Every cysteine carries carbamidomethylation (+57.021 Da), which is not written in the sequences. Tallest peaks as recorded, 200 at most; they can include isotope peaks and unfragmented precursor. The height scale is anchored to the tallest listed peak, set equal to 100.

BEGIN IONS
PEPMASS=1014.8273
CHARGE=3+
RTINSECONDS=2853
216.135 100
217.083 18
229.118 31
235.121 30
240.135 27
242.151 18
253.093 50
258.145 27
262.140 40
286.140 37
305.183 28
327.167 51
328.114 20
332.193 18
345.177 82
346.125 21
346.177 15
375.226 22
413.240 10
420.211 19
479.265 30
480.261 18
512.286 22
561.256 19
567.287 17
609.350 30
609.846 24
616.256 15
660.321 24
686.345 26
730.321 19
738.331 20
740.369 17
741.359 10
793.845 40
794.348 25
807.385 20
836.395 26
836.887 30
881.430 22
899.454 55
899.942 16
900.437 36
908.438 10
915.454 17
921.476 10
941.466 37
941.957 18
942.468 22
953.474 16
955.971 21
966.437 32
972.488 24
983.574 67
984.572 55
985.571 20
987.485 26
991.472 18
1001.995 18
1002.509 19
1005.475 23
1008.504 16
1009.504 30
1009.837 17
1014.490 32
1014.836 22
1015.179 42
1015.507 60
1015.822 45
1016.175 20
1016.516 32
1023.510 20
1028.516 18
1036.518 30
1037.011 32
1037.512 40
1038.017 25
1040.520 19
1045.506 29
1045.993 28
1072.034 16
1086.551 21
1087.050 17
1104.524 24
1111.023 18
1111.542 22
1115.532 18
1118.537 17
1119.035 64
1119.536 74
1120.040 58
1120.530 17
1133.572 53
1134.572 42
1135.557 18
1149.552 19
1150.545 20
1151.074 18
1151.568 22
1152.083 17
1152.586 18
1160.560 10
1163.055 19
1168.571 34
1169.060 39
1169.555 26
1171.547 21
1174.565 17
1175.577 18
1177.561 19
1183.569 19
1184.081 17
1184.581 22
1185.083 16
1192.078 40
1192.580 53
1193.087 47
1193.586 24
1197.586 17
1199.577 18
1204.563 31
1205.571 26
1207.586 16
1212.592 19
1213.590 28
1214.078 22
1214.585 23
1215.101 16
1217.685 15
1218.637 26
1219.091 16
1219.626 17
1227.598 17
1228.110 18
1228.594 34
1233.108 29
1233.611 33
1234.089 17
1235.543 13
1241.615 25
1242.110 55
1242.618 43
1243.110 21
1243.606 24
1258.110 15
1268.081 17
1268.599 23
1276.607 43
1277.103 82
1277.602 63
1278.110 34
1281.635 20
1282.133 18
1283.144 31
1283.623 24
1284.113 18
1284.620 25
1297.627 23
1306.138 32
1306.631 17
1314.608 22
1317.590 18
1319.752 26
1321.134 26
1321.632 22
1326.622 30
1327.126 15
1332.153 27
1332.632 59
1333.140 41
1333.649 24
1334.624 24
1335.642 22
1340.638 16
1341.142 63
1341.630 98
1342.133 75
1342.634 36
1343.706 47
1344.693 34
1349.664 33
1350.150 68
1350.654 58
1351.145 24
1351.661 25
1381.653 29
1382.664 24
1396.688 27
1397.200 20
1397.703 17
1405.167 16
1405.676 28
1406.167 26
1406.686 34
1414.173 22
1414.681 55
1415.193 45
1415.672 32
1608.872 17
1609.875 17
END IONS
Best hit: no peptide assigned

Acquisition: The sample comes from Homo sapiens. The sample: material: in vitro kinase reaction (recombinant GST-HIF1a); treatment: kinase: PLK1 T210D (active). Digestion: trypsin. Spectra were recorded on Q Exactive using HCD fragmentation.